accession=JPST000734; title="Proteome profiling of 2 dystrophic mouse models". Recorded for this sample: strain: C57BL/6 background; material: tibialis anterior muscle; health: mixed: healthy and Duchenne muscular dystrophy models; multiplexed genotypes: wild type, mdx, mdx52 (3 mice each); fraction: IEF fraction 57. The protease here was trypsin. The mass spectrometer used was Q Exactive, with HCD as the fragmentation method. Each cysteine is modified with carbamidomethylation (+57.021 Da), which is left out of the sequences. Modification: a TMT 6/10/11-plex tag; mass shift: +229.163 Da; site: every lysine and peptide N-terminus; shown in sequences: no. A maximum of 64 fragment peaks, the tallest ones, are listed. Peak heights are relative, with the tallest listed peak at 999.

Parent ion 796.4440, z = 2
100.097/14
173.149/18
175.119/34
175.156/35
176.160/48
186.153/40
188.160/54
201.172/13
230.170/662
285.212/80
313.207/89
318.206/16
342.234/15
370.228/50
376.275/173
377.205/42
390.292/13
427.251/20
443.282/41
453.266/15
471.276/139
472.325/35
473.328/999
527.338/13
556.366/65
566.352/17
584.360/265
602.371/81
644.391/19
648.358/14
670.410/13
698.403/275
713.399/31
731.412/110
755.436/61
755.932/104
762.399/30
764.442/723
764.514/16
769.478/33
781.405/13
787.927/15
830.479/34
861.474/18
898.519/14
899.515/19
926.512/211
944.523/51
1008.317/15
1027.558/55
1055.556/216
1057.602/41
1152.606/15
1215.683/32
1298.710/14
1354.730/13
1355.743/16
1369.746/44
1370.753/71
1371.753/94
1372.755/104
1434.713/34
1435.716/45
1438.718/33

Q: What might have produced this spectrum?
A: M(ox)GTLNVEEPK, probability 99%

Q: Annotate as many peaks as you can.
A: 230.170 is intact tag; 370.228 is b2-CH4SO; 376.275 is y1; 377.205 is b1; 471.276 is b3-CH4SO; 473.328 is y2; 584.360 is y3-H2O; 602.371 is y3; 648.358 is b4; 698.403 is b5-CH4SO; 713.399 is y4-H2O; 731.412 is y4; 762.399 is b5; 764.442 is precursor-CH4SO^2; 787.927 is precursor-NH3^2; 830.479 is y5; 861.474 is b6; 926.512 is y6-H2O; 944.523 is y6; 1055.556 is b8-CH4SO; 1057.602 is y7; 1152.606 is b9-CH4SO; 1215.683 is y9

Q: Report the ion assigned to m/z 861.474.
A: You are looking at b6 at m/z 861.474, which corresponds to the first 6 residues (MGTLNV), charge 1+.